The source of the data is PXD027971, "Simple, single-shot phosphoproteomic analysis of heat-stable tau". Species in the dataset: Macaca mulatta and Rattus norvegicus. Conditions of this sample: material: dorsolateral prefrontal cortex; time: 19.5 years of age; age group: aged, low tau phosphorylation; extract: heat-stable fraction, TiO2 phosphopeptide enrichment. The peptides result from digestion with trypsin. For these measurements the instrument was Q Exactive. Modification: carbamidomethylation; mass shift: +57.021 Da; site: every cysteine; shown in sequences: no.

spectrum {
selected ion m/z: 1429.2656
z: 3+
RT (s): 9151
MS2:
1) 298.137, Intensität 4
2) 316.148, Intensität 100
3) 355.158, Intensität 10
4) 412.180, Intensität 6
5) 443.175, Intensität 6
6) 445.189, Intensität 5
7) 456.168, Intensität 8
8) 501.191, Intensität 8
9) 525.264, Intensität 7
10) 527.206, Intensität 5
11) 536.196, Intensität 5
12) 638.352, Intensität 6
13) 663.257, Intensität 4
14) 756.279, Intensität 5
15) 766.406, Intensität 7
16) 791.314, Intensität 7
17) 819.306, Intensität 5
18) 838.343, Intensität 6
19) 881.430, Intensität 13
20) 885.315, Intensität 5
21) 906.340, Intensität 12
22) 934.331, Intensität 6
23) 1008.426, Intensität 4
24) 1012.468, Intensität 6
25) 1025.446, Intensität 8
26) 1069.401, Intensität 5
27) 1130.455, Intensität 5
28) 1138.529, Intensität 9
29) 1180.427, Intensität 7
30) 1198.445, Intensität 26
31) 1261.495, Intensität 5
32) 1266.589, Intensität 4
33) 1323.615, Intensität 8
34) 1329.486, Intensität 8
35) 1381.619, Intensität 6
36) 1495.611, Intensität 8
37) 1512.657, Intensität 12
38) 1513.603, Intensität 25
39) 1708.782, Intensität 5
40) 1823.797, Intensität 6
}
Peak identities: 316.148 [y(3)], 445.189 [y(4)], 1329.486 [y(11)], 1513.603 [y(13)], 501.191 [b(5)], 1025.446 [b(10)], 1138.529 [b(11)], 1266.589 [b(12)], 1381.619 [b(13)], 1512.657 [b(14)], 1708.782 [b(16)], 1823.797 [b(17)], 298.137 [y(3)-H2O], 1008.426 [b(10)-NH3], 1495.611 [b(14)-NH3], 355.158 [internal PQE], 412.180 [internal PQEG], 443.175 [internal PSEE], 456.168 [internal PDNE], 525.264 [internal PQEGI], 527.206 [internal PDNEA], 536.196 [internal QDYE], 663.257 [internal PSEEGY]
Best hit: NEEGAPQEGILQDMPVDPDNEAYEMPSEEGYQDYEPEA (0.90)
Formula: C181H261N43O74S2 | Monoisotopic mass: 4284.7423 Da | Error: +7.6 ppm | Protein match: Alpha-synuclein (SNCA, P61143) | Residues: 103-140 | Organism: Macaca mulatta | Residues the ladder does not order: N1-A5, P6-I10, P15-V16, P18-M25, P26-S27, E28-Y34, P36-A38